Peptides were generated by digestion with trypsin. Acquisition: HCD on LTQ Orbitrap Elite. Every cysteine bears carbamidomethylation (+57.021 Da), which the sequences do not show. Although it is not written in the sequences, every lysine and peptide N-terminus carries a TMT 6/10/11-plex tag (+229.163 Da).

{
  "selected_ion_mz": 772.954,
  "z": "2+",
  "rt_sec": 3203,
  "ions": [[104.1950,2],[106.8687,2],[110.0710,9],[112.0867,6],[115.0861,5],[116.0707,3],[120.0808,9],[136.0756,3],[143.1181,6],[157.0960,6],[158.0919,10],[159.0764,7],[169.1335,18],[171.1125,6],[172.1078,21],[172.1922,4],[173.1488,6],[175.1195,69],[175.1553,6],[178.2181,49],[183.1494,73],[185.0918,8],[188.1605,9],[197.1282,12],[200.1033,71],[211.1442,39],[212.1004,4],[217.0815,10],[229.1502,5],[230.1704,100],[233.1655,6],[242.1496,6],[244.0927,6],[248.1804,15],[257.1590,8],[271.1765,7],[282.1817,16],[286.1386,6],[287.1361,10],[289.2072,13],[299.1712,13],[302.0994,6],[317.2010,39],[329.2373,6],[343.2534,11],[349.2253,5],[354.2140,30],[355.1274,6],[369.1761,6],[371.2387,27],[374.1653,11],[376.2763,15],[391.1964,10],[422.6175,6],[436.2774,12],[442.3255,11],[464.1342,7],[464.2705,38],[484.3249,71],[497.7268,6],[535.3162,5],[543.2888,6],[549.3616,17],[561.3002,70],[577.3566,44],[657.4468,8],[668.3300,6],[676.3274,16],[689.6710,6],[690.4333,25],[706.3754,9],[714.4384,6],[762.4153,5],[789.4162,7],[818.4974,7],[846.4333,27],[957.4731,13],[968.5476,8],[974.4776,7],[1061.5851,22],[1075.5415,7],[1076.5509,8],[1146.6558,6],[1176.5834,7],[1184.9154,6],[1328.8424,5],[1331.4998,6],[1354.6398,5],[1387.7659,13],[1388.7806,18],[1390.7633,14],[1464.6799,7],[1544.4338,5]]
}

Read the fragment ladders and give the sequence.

Precursor neutral mass is 1543.893 Da (m/z 772.954, charge state 2+).

y fragments, read from the C-terminus, starting with one water and one proton (19.018):
y1 175.1195: +156.1017 = R
y3 371.2387: +196.1192 = a gap, perhaps P + V
y4 484.3249: +113.0862 = L/I
y(n) 968.5476: +484.2227 = unidentified residues
The whole peptide (MH+) lies 576.35 above the last y ion, matching unidentified residues

The b-ion series, read from the N-terminus, with a start of 1.007 (one proton):
b1 317.2010: +316.1937 = S with the terminal +229.16
b2 464.2705: +147.0695 = F
b3 577.3566: +113.0861 = L/I
b4 690.4333: +113.0767 = L/I
b5 818.4974: +128.0641 = Q
b7 1061.5851: +243.0877 = a gap, perhaps D + Q, or E + N, or G + W

Sequence with mass gaps: SFLLQ<gap 243.0877>L<gap 196.1192>R. Mass does not tell L from I, so L stands for either.

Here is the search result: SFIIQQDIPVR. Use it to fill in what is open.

243.0877: QD, 243.086 by calculation
196.1192: PV, 196.121 by calculation
Calculated mass 1543.893 Da; observed 1543.893 Da.

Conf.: high
Labelled peaks: {"y1": 175.1195, "y3": 371.2387, "y4": 484.3249, "y8": 968.5476, "b1": 317.2010, "b2": 464.2705, "b3": 577.3566, "b4": 690.4333, "b5": 818.4974, "b7": 1061.5851, "y1-17": 158.0919, "y2-17": 257.1590, "y3-17": 354.2140, "a1": 289.2072, "a2": 436.2774, "a3": 549.3616, "imm. R-17": 112.0867, "imm. F": 120.0808, "cleaved tag": 230.1704}